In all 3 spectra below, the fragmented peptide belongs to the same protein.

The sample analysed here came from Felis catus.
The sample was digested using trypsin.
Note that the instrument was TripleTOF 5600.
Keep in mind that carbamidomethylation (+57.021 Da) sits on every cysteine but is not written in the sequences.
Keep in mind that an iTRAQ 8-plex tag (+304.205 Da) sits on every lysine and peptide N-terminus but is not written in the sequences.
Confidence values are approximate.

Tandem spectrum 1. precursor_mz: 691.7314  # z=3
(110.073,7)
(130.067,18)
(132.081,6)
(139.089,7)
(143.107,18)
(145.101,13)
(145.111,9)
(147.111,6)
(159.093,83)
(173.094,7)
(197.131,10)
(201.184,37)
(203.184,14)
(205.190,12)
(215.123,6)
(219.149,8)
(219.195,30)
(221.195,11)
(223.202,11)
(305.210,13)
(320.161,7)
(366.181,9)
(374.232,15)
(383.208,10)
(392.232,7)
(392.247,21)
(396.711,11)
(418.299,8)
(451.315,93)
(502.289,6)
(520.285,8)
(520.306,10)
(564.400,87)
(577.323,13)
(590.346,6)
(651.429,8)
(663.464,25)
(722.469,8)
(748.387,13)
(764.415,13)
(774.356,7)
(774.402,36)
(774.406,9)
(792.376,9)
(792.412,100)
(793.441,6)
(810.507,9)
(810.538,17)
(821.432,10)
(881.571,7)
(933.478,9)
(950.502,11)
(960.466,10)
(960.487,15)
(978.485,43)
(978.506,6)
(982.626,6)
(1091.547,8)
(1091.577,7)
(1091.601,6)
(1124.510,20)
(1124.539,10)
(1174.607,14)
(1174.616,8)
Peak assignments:
159.09,W immonium
305.21,cleaved tag
320.16,internal-TAF
392.25,b1
451.32,y1
502.29,b2-H2O
520.31,b2
564.40,y2
577.32,b3
663.46,y3
764.42,a5
774.41,b5-H2O
792.41,b5
810.54,y4
881.57,y5
950.50,a6
960.49,b6-H2O
978.49,b6
982.63,y6
1091.58,b7
1174.62,b8-H2O
Plausible peptides:
#1 SQGNTWLTAFVLK 99%

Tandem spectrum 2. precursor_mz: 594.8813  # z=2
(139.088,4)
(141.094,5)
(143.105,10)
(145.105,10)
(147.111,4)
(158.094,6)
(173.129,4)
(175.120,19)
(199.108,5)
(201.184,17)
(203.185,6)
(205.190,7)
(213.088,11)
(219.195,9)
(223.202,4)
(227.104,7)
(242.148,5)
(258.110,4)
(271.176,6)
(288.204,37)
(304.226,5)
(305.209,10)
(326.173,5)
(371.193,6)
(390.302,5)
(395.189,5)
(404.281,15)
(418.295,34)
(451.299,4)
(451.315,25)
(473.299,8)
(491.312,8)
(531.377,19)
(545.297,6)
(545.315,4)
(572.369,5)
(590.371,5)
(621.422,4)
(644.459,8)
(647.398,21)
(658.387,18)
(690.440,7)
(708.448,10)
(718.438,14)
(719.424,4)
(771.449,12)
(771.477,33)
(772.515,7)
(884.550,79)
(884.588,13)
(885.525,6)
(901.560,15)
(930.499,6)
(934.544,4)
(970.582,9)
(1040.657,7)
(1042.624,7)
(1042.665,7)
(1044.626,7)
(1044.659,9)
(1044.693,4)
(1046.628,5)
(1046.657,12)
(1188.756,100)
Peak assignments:
158.09,y1-NH3
175.12,y1
271.18,y2-NH3
288.20,y2
305.21,cleaved tag
371.19,internal-LQE
390.30,a1
418.30,b1
531.38,b2
545.30,y4
644.46,b3
658.39,y5
771.48,y6
772.52,b4
884.55,b5-NH3
901.56,b5
1188.76,p
Plausible peptides:
#1 LLLQEIR 99%

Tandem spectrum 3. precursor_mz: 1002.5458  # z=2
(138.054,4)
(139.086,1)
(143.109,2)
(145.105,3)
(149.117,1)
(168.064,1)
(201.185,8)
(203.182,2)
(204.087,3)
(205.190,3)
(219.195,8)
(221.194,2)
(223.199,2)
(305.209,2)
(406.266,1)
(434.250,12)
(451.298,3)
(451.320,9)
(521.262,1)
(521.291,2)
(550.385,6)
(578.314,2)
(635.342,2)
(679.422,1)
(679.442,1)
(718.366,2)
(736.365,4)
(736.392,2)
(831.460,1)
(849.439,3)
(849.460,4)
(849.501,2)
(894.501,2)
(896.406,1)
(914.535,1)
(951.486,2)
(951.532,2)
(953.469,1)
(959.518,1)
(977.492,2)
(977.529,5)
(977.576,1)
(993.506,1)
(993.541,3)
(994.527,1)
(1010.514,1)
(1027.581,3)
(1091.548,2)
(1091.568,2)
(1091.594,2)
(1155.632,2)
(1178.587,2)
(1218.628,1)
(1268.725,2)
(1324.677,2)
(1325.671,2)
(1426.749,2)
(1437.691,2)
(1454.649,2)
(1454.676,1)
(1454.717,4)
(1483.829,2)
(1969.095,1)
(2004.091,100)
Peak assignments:
406.27,a1
434.25,b1
451.32,y1
521.29,b2
550.39,y2
578.31,b3
635.34,b4
679.42,y3
718.37,b5-H2O
736.37,b5
831.46,b6-H2O
849.46,b6
959.52,b7-H2O
977.53,b7
993.54,p-H2O++
1027.58,y6
1091.57,b8
1155.63,y7
1178.59,b9
1268.73,y8
1325.67,b10
1437.69,b11-NH3
1454.72,b11
1483.83,y11
2004.09,p
Plausible peptides:
#1 ESGGTLQNSFEVK 99%

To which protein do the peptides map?
Pregnancy zone protein-like (PZP, A0ABI7YCX2).

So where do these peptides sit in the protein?
ESGGTLQNSFEVK (207-219), SQGNTWLTAFVLK (1042-1054), LLLQEIR (1306-1312).

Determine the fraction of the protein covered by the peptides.
A total of 33 of 1485 residues (2%).